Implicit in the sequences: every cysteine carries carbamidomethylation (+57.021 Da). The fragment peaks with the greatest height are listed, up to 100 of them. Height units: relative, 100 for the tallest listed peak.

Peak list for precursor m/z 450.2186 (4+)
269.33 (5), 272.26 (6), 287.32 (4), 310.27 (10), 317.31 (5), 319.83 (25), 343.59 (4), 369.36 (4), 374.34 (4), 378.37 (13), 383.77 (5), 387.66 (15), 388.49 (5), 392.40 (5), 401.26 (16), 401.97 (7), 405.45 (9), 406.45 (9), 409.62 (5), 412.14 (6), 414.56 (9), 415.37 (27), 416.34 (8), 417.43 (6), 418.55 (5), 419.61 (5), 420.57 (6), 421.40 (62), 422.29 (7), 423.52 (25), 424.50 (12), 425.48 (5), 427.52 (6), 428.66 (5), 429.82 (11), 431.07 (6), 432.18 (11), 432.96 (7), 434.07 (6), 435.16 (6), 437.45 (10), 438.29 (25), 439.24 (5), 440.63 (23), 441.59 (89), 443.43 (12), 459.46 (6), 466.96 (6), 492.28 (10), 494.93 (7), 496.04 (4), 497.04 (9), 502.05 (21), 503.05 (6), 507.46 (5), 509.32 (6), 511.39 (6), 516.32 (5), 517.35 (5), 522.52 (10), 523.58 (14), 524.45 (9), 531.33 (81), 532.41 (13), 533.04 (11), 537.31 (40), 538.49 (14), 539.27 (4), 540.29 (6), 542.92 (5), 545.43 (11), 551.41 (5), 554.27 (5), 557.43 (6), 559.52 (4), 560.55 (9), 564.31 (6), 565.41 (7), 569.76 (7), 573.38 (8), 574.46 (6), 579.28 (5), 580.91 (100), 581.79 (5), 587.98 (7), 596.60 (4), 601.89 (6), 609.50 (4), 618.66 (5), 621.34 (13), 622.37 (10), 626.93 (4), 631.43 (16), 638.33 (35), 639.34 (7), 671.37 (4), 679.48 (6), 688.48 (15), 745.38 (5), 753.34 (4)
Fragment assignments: 310.27: y2, 319.83: y5^2, 421.40: b11^3, 432.18: b4, 531.33: b9^2, 537.31: y4, 538.49: y4 isotope, 580.91: b10^2, 621.34: y5-NH3, 631.43: b11^2, 638.33: y5, 639.34: y5 isotope, 688.48: b12^2
Candidates, best first:
1. RMGSNDREDVTNLYK: 99%
Modified residues: none
Monoisotopic mass: 1796.8475 Da
Explained intensity: 36%
Cleavages seen: 6 of 14
Precursor neutral mass: 1796.845 Da

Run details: The sample material stems from Magallana gigas. The sample: material: gill mitochondria; extract: phosphoprotein-enriched mitochondrial proteins. The proteins underwent trypsin digestion. Fragment masses are of low resolution, good to about 0.5 m/z.